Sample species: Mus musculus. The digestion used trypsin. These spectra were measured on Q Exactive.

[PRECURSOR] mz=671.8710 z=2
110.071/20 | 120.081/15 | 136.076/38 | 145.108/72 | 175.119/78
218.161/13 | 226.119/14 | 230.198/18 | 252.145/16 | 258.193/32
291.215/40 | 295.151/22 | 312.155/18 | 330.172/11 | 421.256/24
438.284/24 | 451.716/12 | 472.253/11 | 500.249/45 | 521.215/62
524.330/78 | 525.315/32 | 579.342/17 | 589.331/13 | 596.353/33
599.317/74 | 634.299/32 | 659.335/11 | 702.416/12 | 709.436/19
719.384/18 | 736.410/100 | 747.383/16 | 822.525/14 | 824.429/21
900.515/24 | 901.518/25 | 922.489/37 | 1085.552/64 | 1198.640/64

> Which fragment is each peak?
y1: 291.215
y2: 438.284
y3: 525.315
y4: 596.353
y5: 709.436
y6: 822.525
b3: 521.215
b4: 634.299
b5: 747.383
y2-NH3: 421.256
a1: 218.161
a5: 719.384
F immonium: 120.081
whole tag: 145.108

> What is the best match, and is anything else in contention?
(itraq4)-TC(cam)DLLASFK(itraq4)
ID confidence: 0.90